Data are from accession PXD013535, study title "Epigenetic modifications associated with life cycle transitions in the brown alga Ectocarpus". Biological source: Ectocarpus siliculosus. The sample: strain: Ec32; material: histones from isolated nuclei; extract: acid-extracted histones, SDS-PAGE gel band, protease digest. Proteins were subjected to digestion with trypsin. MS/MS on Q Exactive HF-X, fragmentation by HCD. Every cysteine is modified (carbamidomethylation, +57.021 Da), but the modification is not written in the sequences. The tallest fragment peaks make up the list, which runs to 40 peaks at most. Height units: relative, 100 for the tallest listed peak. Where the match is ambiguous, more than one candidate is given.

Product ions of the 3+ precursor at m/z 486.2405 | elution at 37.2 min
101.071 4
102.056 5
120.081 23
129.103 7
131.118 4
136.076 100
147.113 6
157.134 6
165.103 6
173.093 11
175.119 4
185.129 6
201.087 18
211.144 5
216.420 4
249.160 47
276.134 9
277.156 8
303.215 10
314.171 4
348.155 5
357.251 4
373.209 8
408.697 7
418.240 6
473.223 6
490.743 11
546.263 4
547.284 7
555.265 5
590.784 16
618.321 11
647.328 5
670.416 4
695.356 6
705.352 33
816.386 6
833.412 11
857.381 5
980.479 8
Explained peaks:
147.113  y1
303.215  y2
418.240  y3
547.284  y4
618.321  y5
705.352  y6
833.412  y7
980.479  y8
490.743  y8++
555.265  y9++
590.784  y10++
647.328  y11++
277.156  b2
129.103  y1-H2O
816.386  y7-NH3
408.697  y7-NH3++
546.263  y9-H2O++
249.160  a2
157.134  int. LA-CO
173.093  int. AE-CO
185.129  int. LA
201.087  int. AE
276.134  int. FQ
314.171  int. LAE
348.155  int. AEF
101.071  immonium Q
102.056  immonium E
120.081  immonium F
136.076  immonium Y
Candidates, best first:
  YLAEFQSAEDRK | firm, 99%
Modified residues: none | Elemental formula: C64H97N17O22 | Mass error: +0.2 ppm | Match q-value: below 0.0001 | Protein match: 14-3-3-like protein (1433:1, D7FN58) | Stretches of unproven order: none